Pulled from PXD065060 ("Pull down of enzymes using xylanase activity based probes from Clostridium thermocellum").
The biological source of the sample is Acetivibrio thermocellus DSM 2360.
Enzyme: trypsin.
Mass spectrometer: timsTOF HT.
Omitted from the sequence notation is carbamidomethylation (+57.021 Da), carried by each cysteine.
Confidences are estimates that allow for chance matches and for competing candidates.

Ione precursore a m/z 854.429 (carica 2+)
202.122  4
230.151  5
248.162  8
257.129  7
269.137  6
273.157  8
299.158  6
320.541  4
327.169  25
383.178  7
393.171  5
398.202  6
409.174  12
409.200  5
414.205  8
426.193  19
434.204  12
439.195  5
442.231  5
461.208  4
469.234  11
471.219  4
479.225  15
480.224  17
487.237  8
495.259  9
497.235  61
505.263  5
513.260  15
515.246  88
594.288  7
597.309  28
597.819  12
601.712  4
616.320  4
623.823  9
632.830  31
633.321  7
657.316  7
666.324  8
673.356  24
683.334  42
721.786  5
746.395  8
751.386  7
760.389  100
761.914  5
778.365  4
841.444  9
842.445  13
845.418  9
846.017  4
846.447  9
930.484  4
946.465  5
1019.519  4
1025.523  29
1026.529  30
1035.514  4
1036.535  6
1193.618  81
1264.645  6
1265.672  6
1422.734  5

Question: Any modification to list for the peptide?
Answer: No, none to report.

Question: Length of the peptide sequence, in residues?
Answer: 18 residues in total.

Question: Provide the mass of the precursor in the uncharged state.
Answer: Evaluating 2 × (m/z − 1.00728) gives 1706.843 Da.

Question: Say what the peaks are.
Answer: 248.162 (y2), 505.263 (y4), 673.356 (y6), 841.444 (y8), 1025.523 (y10), 513.260 (y10^2), 1193.618 (y12), 597.309 (y12^2), 1264.645 (y13), 632.830 (y13^2), 1422.734 (y15), 760.389 (y16^2), 515.246 (b6), 683.334 (b8), 1035.514 (b12), 230.151 (y2-H2O), 623.823 (y13-H2O^2), 751.386 (y16-H2O^2), 426.193 (b5-H2O), 497.235 (b6-H2O), 594.288 (b7-H2O), 946.465 (b11-H2O), 845.418 (precursor-H2O^2), 495.259 (int(PSAAPA)), 1026.529 (y10+i)

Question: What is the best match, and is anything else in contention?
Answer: STPSAAPAPSPAPAQETK
Chance of being right: 99%

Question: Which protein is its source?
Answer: Biotin/lipoyl attachment domain-containing protein (Cthe_0700, A3DDA6), residues 32 to 49.

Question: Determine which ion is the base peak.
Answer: The ion y16^2 gives the peak at m/z 760.389; it corresponds to the last 16 residues (PSAAPAPSPAPAQETK), charge 2+.

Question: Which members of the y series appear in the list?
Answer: y2, y4, y6, y8, y10, y12, y13, y15 and y16.